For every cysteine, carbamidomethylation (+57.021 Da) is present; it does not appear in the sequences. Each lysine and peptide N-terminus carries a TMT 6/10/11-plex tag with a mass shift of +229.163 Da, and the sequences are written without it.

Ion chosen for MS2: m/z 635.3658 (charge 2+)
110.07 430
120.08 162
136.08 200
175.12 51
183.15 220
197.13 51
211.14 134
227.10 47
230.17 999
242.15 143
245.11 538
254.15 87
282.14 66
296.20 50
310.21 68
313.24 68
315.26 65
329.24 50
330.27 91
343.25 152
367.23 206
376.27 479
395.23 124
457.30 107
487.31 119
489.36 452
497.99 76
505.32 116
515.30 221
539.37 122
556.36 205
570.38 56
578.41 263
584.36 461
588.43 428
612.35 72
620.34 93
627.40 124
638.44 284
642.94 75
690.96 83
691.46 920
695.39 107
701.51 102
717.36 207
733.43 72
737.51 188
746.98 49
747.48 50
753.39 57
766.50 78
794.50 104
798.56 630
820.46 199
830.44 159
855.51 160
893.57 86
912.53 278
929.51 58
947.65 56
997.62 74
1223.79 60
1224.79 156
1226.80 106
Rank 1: VQLGLN(deam)GLPE
Probability correct: 0.85
Monoisotopic mass: 1268.7179 Da
Mass error: -0.7 ppm
Intensity explained: 20%
Source protein: L-serine dehydratase/L-threonine deaminase (Sds, Q8VBT2)
Measured neutral mass: 1268.717 Da
Assigned peaks:
227.10: y2-H2O
230.17: intact tag
245.11: y2
329.24: b1
457.30: b2
570.38: b3
627.40: b4
855.51: b6
912.53: b7

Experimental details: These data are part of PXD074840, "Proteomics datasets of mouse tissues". Taxon: Mus musculus. The peptides result from digestion with trypsin. Setup: Orbitrap Exploris 240, HCD.